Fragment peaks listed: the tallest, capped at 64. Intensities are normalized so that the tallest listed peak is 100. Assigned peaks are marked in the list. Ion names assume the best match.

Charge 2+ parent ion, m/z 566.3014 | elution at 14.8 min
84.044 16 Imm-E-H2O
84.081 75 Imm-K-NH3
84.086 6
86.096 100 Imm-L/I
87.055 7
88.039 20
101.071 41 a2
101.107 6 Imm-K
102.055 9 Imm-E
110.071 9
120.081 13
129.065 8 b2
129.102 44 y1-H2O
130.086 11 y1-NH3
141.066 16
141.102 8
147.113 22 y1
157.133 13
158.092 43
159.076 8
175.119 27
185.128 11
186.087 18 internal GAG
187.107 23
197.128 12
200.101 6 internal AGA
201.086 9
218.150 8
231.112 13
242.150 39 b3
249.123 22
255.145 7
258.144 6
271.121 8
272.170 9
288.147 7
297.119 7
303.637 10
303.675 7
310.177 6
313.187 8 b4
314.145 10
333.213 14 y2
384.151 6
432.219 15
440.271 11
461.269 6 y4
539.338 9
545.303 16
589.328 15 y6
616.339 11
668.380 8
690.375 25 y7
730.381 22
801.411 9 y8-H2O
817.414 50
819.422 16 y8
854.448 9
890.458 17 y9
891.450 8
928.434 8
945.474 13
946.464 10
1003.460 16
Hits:
1. GALAETGAGAK[+58.0055]K - fair, 75%
2. another sequence or form - speculative, 25%

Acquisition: Species listed for the study: Caenorhabditis elegans and Homo sapiens. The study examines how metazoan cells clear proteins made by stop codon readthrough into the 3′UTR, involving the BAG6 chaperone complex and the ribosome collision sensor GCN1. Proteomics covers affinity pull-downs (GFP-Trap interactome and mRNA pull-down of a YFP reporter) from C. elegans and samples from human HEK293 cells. Digest: trypsin. Acquired on Q Exactive HF with HCD.